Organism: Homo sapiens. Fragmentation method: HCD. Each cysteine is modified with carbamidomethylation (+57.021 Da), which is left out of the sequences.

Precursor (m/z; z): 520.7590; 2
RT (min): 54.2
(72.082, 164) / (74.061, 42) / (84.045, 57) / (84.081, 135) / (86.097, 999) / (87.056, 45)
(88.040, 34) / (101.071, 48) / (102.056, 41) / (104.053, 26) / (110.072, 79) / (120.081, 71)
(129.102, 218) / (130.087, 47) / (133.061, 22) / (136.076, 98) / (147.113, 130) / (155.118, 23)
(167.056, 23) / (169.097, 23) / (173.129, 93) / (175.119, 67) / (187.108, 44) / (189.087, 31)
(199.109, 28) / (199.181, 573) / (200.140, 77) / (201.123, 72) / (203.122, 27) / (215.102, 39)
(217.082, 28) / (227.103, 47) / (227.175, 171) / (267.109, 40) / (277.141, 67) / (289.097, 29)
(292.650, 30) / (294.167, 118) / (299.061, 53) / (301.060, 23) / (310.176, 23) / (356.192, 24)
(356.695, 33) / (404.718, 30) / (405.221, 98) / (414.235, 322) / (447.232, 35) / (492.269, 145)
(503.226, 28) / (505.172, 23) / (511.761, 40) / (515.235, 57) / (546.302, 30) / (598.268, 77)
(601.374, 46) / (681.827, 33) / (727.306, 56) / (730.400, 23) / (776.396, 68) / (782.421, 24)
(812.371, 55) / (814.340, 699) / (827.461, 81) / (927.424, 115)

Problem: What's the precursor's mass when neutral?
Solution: The value is 1039.503 Da, the product of (m/z − 1.00728) and 2.

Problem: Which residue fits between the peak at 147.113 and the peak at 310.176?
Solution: For a gap of 163.063, the match is tyrosine (Y), with residue mass 163.063.

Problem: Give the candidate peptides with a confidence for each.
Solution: LLSECQYK
ID confidence: near certain, 99%

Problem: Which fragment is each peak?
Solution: 86.097 [imm L/I], 814.340 [y6], 199.181 [a2], 129.102 [y1-H2O], 227.175 [b2], 84.081 [imm K-NH3], 147.113 [y1], 927.424 [y7], 136.076 [imm Y], 173.129 [int. LS-CO], 598.268 [y4], 201.123 [int. LS], 84.045 [imm E-H2O], 727.306 [y5], 101.071 [imm Q], 130.087 [y1-NH3], 102.056 [imm E], 189.087 [int. SE-CO], 289.097 [int. CQ], 217.082 [int. SE], 505.172 [int. SECQ], 310.176 [y2]

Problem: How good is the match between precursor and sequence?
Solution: The calculated m/z equals 520.7577; accordingly, the error equals +2.5 ppm.

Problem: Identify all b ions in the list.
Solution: b2.